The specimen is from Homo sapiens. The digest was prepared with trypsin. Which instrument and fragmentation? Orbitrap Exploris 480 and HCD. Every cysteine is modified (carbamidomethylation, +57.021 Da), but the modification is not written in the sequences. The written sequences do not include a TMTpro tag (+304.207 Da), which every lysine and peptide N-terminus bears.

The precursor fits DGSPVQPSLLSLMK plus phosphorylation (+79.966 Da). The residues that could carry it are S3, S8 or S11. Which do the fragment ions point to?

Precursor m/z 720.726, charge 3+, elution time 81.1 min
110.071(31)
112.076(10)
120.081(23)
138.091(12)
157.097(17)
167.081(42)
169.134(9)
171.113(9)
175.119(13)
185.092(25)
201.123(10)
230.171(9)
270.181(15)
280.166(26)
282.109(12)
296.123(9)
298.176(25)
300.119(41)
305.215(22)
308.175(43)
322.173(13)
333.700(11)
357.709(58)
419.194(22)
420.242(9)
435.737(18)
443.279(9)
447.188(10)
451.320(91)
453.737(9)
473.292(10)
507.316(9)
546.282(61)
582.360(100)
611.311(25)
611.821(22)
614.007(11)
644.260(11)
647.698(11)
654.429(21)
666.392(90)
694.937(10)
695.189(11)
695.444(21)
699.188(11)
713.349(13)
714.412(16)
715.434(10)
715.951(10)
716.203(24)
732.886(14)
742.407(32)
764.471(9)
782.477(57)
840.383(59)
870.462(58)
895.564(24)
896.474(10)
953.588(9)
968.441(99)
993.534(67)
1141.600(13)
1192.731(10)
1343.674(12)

Take b3 at 644.260, b5 at 840.383 and b6 at 968.441: this evidence fits S3 and not S8. y4 at 782.477, b5 at 840.383 and b6 at 968.441 can be explained by S3 but not by S11. The modification resides on S3; written in full, DGS[Phospho]PVQPSLLSLMK.

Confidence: 0.99
Fragment assignments: 280.17 internal PSL-H2O, 298.18 internal PSL, 305.22 cleaved tag, 420.24 b1, 451.32 y1, 546.28 b3-H3PO4, 582.36 y2, 644.26 b3, 695.44 y3, 742.41 b5-H3PO4, 764.47 y4-H2O, 782.48 y4, 840.38 b5, 870.46 b6-H3PO4, 895.56 y5, 968.44 b6, 1192.73 y8